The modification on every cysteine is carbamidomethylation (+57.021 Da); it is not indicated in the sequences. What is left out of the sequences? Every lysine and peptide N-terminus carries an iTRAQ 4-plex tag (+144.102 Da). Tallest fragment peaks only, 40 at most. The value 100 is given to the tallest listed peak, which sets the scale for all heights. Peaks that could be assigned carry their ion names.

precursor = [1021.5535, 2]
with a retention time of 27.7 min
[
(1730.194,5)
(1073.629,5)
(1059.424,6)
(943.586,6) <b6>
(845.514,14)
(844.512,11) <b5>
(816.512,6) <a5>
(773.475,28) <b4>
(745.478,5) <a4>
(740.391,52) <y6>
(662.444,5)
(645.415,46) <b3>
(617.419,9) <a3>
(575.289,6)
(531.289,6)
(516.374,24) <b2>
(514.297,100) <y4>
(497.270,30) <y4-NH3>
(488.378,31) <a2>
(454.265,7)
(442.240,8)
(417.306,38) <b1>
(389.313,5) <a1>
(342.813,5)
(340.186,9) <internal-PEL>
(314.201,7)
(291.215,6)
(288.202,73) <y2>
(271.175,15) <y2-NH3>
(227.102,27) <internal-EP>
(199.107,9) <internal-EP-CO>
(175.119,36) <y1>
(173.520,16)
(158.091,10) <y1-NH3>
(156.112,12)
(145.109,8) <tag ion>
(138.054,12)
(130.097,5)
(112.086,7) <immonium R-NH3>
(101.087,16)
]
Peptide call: KVEQAVETEPEPELR
Assignment confidence: 0.99
Chemical formula: C83[13C]6H148N22[15N]2O30; Theoretical neutral mass: 2041.0935 Da; Explained intensity: 81%; Bond coverage: 10 of 14; Source protein: Apolipoprotein E (APOE, P02649); Position in protein: 19-33; Protein's organism: Homo sapiens; Precursor neutral mass: 2041.092 Da; Order not fixed by the main ion series: E7-E9, P10-E11, P12-E13

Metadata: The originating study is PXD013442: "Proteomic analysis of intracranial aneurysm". Source organism: Homo sapiens. Sample conditions: material: brain vessel tissue; groups in itraq mix: control and three intracranial aneurysm subgroups (pooled). Digestion protease: trypsin. The instrument was LTQ Orbitrap, and the fragmentation method was HCD.